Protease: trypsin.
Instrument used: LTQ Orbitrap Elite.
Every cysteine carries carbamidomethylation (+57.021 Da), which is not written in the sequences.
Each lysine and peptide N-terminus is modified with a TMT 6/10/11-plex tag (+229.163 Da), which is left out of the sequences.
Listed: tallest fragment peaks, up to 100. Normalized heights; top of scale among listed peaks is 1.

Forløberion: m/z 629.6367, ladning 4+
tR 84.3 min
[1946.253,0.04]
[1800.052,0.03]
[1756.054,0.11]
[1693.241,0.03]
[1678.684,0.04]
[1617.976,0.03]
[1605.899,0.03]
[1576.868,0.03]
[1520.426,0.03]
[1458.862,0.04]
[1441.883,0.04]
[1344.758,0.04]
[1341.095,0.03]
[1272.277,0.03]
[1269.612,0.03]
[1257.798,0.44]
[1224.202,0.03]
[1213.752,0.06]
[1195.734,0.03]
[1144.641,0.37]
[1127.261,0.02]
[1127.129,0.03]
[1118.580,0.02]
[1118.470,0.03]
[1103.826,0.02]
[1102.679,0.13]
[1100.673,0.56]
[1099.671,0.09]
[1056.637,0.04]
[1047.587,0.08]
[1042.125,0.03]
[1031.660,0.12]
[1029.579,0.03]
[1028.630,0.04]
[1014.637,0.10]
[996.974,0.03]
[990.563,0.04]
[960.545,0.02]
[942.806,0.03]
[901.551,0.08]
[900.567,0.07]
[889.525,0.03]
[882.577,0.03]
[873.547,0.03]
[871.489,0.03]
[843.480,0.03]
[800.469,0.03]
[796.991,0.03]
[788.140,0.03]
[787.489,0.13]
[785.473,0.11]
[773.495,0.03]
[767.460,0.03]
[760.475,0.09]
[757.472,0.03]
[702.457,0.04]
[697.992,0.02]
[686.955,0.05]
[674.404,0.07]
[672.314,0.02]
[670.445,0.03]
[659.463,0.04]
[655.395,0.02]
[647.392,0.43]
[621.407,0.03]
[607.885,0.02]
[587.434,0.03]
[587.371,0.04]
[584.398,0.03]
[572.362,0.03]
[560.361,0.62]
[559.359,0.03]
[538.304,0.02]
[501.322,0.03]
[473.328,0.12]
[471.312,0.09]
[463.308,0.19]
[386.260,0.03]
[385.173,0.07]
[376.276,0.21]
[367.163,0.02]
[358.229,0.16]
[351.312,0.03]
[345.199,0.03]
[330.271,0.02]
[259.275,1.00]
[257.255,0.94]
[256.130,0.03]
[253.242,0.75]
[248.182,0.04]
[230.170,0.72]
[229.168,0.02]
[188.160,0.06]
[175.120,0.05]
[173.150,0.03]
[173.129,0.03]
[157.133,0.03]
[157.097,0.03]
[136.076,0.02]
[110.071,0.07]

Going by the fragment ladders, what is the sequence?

Converting the precursor at m/z 629.6367 (4+) to neutral mass gives 2514.518 Da.

y ladder, read from the C-terminal end, beginning with water plus a proton (19.018):
y1 376.276: +357.258 = K(+229.16)
y2 463.308: +87.032 = S
y3 560.361: +97.053 = P
y4 647.392: +87.031 = S
y5 760.475: +113.083 = L/I
y6 889.525: +129.050 = E
y7 990.563: +101.038 = T
y8 1047.587: +57.024 = G
y9 1144.641: +97.054 = P
MH+ exceeds the last y ion by 1370.88, corresponding to a stretch that the mass alone does not identify

In the b series, reading runs from the N-terminus and begins at a proton (1.007):
b1 587.434: +586.427 = K(+229.16) with the terminal +229.16
b2 702.457: +115.023 = D
b3 773.495: +71.038 = A
b4 901.551: +128.056 = Q
b5 1014.637: +113.086 = L/I
b(n) 1756.054: +741.417 = a stretch that the mass alone does not identify

Given the precursor mass, the b ion at 1014.637 and the y ion at 1144.641 break bonds that are 357.25 apart: K(+229.16)

KDAQIKPGTEISPSK matches; calculated mass 2514.519 Da. The steps do not tell L from I, so the letters chosen there are not shown by the ladders.

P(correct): 99%
Fragment assignments:
intact tag: 230.170
int(PGT): 256.130
y1: 376.276
int(PGTE): 385.173
y2: 463.308
y3: 560.361
b1: 587.434
y4: 647.392
int(AQIK): 670.445
b2: 702.457
y5: 760.475
b3: 773.495
y6: 889.525
b4: 901.551
y7: 990.563
b5: 1014.637
y8-H2O: 1029.579
y8: 1047.587
y9: 1144.641
b10: 1756.054